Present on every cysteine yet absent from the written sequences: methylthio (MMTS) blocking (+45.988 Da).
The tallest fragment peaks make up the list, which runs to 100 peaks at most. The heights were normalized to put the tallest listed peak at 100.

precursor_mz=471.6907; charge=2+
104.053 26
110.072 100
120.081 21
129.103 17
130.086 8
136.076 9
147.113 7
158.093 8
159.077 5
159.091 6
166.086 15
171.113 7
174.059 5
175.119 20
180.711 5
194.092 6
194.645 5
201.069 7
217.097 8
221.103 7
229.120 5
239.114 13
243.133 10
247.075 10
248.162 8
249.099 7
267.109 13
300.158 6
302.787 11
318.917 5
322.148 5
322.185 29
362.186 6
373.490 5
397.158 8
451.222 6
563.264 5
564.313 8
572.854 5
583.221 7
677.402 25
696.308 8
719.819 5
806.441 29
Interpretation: MDLGECTK
Probability: 0.99
Modified residues: only the fixed ones; Formula: C36H63N9O14S3; Monoisotopic mass: 941.3657 Da; Precursor error: +1.3 ppm; Bond coverage: 5 of 7; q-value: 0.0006; From protein: Putative RNA-binding protein Luc7-like 1 (LUC7L, Q9NQ29); Protein's organism: Homo sapiens; Neutral mass: 941.367 Da
Fragment assignments: immonium M 104.053; y1-18 129.103; y1-17 130.086; y1 147.113; b2 247.075; y2 248.162; y3 397.158; y5 583.221; y6 696.308

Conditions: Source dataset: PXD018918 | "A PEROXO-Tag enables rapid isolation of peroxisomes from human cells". The sample was obtained from Homo sapiens. Recorded for this sample: strain: HEK293T; material: whole-cell lysate; extract: none (whole-cell digest); pool: Control-PEROXO and HA-PEROXO cells combined, high pH fractionated. Protease used: trypsin. Spectra from Q Exactive HF-X.